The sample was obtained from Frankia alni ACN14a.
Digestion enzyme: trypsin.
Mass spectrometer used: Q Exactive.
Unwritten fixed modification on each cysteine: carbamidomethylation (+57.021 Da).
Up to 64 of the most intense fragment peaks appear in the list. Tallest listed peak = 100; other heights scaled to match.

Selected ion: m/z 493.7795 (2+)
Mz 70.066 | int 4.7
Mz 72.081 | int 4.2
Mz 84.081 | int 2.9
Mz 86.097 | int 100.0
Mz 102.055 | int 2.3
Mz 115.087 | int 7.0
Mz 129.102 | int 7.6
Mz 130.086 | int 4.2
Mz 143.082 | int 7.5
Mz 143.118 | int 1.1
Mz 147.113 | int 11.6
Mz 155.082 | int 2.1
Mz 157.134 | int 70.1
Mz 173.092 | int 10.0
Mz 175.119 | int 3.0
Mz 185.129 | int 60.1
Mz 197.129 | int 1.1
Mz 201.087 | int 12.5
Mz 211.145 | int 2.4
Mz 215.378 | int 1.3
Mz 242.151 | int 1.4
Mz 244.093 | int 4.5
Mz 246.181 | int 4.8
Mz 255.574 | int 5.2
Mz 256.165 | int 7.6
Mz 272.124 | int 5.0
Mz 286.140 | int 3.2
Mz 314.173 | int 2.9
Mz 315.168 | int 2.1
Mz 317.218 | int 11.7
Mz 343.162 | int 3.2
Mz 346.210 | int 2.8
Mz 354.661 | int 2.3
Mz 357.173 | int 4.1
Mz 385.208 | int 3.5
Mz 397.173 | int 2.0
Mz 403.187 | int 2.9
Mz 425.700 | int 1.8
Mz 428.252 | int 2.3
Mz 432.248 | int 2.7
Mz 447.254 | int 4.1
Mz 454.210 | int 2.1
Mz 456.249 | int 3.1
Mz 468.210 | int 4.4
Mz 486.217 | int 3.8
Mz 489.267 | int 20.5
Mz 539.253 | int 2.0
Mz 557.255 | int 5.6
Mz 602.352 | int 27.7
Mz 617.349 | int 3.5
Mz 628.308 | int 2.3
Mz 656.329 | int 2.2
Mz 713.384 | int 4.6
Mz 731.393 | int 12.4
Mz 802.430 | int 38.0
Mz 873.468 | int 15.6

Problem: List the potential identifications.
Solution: {"LAAELGDAVK": "high"}

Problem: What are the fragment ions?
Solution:
* 72.081 = V immonium
* 84.081 = K-NH3 immonium
* 86.097 = L/I immonium
* 102.055 = E immonium
* 115.087 = internal AA-CO
* 129.102 = y1-H2O
* 130.086 = y1-NH3
* 143.082 = internal AA
* 147.113 = y1
* 157.134 = a2
* 173.092 = internal AE-CO
* 185.129 = b2
* 201.087 = internal AE
* 244.093 = internal GDA
* 246.181 = y2
* 256.165 = b3
* 272.124 = internal AAE
* 286.140 = internal LGD
* 314.173 = internal AEL
* 317.218 = y3
* 343.162 = internal GDAV
* 385.208 = b4
* 432.248 = y4
* 489.267 = y5
* 602.352 = y6
* 713.384 = y7-H2O
* 731.393 = y7
* 802.430 = y8
* 873.468 = y9

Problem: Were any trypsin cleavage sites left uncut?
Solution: Zero missed sites.